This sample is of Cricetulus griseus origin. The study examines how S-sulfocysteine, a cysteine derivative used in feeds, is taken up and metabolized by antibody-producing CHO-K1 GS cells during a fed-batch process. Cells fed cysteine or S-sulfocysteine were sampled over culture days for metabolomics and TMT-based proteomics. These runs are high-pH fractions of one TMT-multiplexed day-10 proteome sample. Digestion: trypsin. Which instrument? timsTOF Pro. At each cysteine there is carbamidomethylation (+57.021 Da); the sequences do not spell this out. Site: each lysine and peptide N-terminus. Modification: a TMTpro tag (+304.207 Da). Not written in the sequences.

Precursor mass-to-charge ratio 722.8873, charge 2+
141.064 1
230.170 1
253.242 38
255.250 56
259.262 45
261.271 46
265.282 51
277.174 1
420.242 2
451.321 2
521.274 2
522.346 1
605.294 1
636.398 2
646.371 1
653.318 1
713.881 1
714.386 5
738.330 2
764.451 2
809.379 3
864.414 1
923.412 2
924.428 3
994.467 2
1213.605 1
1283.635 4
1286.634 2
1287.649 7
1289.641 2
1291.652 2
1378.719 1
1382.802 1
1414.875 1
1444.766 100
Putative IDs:
1) DTCGANAK [0.90]
Mods: only the fixed ones; Elemental formula: C47[13C]14H103N13[15N]4O20S; Share of listed intensity explained: 31%; Taxon: Cricetulus griseus; Measured neutral mass: 1443.760 Da; Stretches of unproven order: T2-C3
Labelled peaks: y1 451.321, y3 636.398, y5 764.451, b1 420.242, b4 738.330, b5 809.379, b6 923.412, b7 994.467, a3 653.318, parent-H2O²⁺ 713.881, parent-NH3²⁺ 714.386, parent 1444.766